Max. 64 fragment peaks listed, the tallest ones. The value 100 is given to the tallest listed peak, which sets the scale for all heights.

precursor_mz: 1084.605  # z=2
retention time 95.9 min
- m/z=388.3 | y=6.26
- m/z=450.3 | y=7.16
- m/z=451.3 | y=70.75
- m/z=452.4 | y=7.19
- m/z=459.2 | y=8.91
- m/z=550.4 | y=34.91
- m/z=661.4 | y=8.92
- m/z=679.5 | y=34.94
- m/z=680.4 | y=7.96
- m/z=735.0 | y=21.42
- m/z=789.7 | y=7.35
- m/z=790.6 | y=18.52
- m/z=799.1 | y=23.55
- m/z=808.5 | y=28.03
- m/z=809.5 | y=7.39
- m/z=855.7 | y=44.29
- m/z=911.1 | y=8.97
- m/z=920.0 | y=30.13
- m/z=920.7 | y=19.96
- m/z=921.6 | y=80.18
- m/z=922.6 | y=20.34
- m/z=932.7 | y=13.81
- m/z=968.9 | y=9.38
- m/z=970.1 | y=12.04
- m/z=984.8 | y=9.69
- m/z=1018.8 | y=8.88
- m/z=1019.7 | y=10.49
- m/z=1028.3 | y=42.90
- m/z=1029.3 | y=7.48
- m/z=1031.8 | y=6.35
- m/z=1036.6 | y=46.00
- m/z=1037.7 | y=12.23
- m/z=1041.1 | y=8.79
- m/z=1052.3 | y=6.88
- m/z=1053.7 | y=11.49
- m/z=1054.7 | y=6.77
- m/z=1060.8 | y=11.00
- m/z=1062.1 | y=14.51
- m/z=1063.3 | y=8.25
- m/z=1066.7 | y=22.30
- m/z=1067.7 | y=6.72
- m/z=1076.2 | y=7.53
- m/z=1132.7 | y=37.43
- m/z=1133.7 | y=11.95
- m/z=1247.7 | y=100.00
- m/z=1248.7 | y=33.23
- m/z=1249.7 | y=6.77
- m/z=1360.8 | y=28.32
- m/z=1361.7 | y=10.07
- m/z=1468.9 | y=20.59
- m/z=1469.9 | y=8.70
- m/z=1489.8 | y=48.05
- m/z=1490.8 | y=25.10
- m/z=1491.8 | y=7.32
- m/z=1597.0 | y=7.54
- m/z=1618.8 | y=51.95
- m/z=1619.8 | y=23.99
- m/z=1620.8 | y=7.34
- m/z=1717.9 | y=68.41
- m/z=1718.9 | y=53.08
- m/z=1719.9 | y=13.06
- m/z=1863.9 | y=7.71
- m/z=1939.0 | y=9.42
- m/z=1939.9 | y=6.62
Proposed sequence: (ac)-ASEELQK(tmtpro)DLEEVK(tmtpro) - 99%
Bonds covered: 12 of 12; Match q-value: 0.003; From protein: Calcyclin-binding protein (CACYBP, Q9HB71); Observed mass: 2167.195 Da; Order not fixed by the main ion series: none
Interpreted peaks:
1247.7 → b8
921.6 → y5
451.3 → y1
1717.9 → b12
1718.9 → b12 M+1
1618.8 → b11
1489.8 → b10
1036.6 → y6
855.7 → y9++
1028.3 → y12++
1132.7 → b7
679.5 → y3
550.4 → y2
1248.7 → b8 M+1
920.0 → y10++
1360.8 → b9
808.5 → y4
1490.8 → b10 M+1
1619.8 → b11 M+1
799.1 → y8++
735.0 → y7++
1468.9 → y7
922.6 → y5 M+1
1037.7 → y6 M+1
1133.7 → b7 M+1
1361.7 → b9 M+1
984.8 → y11++
911.1 → y10-H2O++
661.4 → y3-H2O
459.2 → b4
1469.9 → y7 M+1
680.4 → y3 M+1
1597.0 → y8
809.5 → y4 M+1
452.4 → y1 M+1

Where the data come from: The biological source of the sample is Homo sapiens. Digestion of the proteins employed trypsin. Acquired with CID fragmentation. Fragment m/z values are accurate only to about 0.5.